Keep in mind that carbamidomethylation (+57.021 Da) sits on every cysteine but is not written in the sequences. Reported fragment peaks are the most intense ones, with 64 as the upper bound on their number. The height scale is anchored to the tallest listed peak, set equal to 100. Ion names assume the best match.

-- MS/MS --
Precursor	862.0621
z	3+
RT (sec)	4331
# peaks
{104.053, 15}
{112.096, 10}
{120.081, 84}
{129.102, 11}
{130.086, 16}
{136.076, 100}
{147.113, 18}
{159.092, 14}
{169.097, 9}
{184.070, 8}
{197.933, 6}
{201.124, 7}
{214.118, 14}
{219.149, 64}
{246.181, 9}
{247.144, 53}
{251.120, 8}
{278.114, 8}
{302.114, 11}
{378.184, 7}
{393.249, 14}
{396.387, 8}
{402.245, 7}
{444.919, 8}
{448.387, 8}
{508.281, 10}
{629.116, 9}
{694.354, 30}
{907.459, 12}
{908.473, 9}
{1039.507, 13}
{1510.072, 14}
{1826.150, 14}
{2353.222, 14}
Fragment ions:
147.113: y1
246.181: y2
393.249: y3
694.354: y5
907.459: y7
247.144: b2
378.184: b3
129.102: y1-H2O
130.086: y1-NH3
219.149: a2
214.118: NV internal
278.114: YN internal
302.114: WD internal
104.053: immonium M
120.081: immonium F
136.076: immonium Y
159.092: immonium W
Interpretation: VFMYNNVEASNNYMNVWDFVK [90%]
PTMs: none | Chemical formula: C118H166N28O34S2 | Matched intensity: 75% | Bonds covered: 7 of 20 | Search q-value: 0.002

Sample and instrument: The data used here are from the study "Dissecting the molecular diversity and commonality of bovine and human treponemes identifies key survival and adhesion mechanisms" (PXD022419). Conditions of this sample: organism: Treponema pedis; material: cell pellet. enzyme=trypsin. Tandem mass spectra were obtained on Q Exactive.